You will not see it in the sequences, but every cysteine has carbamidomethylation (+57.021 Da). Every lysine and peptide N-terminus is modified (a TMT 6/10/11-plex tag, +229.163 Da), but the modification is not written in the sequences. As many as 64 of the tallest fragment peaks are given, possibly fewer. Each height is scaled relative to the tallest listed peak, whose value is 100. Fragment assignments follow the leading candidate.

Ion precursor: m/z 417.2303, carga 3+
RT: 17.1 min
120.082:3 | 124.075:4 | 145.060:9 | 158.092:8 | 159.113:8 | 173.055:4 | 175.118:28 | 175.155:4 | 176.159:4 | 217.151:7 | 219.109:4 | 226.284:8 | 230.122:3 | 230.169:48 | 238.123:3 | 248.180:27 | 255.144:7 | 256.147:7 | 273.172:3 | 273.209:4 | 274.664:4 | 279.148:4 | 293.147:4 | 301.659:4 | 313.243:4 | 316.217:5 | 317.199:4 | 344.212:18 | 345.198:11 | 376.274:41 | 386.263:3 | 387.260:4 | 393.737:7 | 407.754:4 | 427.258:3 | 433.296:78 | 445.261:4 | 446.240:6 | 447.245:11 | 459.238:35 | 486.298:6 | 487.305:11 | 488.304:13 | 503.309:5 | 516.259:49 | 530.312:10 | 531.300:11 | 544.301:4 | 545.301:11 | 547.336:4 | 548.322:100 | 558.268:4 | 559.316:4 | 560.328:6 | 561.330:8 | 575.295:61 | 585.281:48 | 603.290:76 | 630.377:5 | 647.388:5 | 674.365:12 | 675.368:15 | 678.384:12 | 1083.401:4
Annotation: 145.06: int(GS); 173.06: int(DG); 230.17: whole tag; 274.66: y3++; 316.22: a1+; 344.21: b1+; 376.27: y1+; 459.24: b2+; 516.26: b3+; 530.31: y3-H2O+; 531.30: y3-NH3+; 548.32: y3+; 575.30: a4+; 585.28: b4-H2O+; 603.29: b4+; 647.39: y4+
Sequence: NDGSVGDK [good]; alternatively NDGSVDGK [speculative]
Two adjacent residues could be the other way round.
Molecular formula: C46[13C]8H90N12[15N]2O19 | Calculated mass: 1248.6716 Da | Mass error: -2.0 ppm | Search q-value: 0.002 | Taxon: Homo sapiens | Precursor neutral mass: 1248.669 Da | Residues whose order the peaks leave open: G6-D7

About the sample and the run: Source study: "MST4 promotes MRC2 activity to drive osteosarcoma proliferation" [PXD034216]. The sample derives from Homo sapiens. The sample: strain: SaOS-2; material: osteosarcoma cells; tmt mix: MST4 overexpression and empty vector control, three replicates each. Protein cleavage by trypsin. Acquisition: HCD on Orbitrap Fusion.